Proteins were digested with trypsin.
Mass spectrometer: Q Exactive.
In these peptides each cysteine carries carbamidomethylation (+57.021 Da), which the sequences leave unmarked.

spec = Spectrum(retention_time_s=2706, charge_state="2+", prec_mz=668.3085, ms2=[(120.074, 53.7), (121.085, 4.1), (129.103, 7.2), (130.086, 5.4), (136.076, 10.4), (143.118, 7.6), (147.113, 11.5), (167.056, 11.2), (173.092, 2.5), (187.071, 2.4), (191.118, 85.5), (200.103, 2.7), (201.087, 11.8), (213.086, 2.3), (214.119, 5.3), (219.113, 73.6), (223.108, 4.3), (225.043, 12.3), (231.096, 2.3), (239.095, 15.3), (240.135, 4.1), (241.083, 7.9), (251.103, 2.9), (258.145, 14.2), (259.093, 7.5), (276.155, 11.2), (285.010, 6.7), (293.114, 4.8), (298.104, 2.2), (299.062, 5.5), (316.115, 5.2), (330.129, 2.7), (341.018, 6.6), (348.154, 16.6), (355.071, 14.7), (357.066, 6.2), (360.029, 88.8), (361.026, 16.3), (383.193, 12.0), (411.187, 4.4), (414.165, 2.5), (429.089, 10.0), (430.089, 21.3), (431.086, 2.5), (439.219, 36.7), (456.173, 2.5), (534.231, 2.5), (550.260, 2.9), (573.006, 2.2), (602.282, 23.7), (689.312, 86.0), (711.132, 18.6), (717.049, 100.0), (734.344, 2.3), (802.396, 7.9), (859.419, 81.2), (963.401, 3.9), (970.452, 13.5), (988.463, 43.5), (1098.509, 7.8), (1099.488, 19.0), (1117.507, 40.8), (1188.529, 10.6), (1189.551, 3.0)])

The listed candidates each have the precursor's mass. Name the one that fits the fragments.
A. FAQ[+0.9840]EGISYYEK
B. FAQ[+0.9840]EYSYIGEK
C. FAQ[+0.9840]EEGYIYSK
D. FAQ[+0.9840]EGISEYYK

A, which is FAQ[+0.9840]EGISYYEK.

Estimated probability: 99%
Peak assignments: 689.312 is y5, 191.118 is a2, 859.419 is y7, 219.113 is b2, 988.463 is y8, 1117.507 is y9, 439.219 is y3, 602.282 is y4, 1099.488 is y9-H2O, 348.154 is b3, 258.145 is y2-H2O, 970.452 is y8-H2O, 201.087 is internal AQ[+0.9840], 147.113 is y1, 276.155 is y2, 1188.529 is y10, 136.076 is imm Y, 241.083 is internal Q[+0.9840]E-H2O, 802.396 is y6, 259.093 is internal Q[+0.9840]E, 129.103 is y1-H2O, 130.086 is y1-NH3, 316.115 is internal Q[+0.9840]EG, 293.114 is internal YE, 223.108 is internal SY-CO, 251.103 is internal SY, 330.129 is internal AQ[+0.9840]E, 456.173 is internal YYE, 414.165 is internal SYY, 173.092 is internal AQ[+0.9840]-CO, 187.071 is internal EG, 231.096 is internal Q[+0.9840]E-CO, 734.344 is b7, 298.104 is internal Q[+0.9840]EG-H2O